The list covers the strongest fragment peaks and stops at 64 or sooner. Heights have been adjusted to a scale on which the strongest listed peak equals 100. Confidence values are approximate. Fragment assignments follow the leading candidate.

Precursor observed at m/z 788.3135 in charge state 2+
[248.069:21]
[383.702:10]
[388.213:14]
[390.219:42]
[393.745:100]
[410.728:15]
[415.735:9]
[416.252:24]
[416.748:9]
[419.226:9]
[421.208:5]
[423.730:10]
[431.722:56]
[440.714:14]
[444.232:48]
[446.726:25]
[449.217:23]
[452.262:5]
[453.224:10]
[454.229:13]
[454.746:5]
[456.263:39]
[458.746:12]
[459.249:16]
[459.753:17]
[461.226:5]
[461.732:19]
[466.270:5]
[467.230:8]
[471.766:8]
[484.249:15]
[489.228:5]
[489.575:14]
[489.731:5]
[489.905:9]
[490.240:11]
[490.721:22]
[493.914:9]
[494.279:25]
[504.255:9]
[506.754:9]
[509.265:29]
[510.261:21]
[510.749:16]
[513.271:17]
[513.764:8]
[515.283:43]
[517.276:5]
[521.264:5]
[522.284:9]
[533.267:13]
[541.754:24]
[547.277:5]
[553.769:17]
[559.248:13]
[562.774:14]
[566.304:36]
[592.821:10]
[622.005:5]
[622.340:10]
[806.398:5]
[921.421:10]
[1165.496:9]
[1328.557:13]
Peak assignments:
b2+: 248.069
y12+: 1328.557
y9+: 921.421
y11+: 1165.496
y8+: 806.398
y5+: 521.264
Ranking:
1. SC(cam)YDEDGVETTSGR (prob. 90%)
Elemental formula: C61H94N18O29S | Theoretical neutral mass: 1574.6155 Da | Error: -1.9 ppm | Matched intensity: 6% | Backbone bonds with an ion: 5 of 13 | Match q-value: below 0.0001 | Source protein: SSD domain-containing protein (THAPSDRAFT_21161, B8BTM9) | Precursor neutral mass: 1574.612 Da | Residues the ladder does not order: S1-C2, D4-E5, G7-E9, T10-R14

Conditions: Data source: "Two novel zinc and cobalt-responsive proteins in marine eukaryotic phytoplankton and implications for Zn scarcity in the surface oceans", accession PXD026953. Sample details: organism: Thalassiosira pseudonana; strain: CCMP1335; material: whole cells; treatment: zinc added (no cobalt); time: log phase; medium: EDTA-buffered trace metal seawater medium. The proteins underwent trypsin digestion. Which instrument? Q Exactive.